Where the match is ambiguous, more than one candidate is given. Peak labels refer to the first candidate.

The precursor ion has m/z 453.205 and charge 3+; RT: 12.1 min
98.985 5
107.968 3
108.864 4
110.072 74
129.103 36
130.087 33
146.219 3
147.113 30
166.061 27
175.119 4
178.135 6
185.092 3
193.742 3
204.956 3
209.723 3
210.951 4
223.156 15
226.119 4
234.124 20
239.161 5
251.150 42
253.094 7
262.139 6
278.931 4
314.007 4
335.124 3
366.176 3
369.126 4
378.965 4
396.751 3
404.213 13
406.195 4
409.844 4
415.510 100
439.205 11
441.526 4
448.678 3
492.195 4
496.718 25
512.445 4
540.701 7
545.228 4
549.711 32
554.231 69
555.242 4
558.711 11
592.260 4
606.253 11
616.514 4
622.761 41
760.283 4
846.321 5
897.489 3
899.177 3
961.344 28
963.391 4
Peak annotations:
m/z 147.113: y1 +K
m/z 262.139: y2 +D
m/z 406.195: y4 +GS
m/z 592.260: y6 +GE
m/z 439.205: y8(2+) +RE
m/z 496.718: y9(2+) +D
m/z 554.231: y10(2+) +D
m/z 622.761: y11(2+) +H
m/z 415.510: y11(3+)
m/z 251.150: b2 +LH
m/z 366.176: b3 +D
m/z 606.253: b11(2+)
m/z 129.103: y1-H2O
m/z 130.087: y1-NH3
m/z 545.228: y10-H2O(2+)
m/z 223.156: a2
m/z 253.094: internal-HD
m/z 110.072: immonium H
Plausible peptides: {"LHDDREGEGSDK": "99%"}
Chemical formula: C53H84N18O24
Bond coverage: 8 of 11
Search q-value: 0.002
Protein: Thyroid hormone receptor-associated protein 3 (THRAP3, Q9Y2W1)
Protein's organism: Homo sapiens
Measured neutral mass: 1356.593 Da
Termini: one end was not made by the enzyme

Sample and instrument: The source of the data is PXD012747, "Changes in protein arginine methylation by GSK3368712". Species of origin: Homo sapiens. Digestion: trypsin. MS/MS fragmentation: HCD.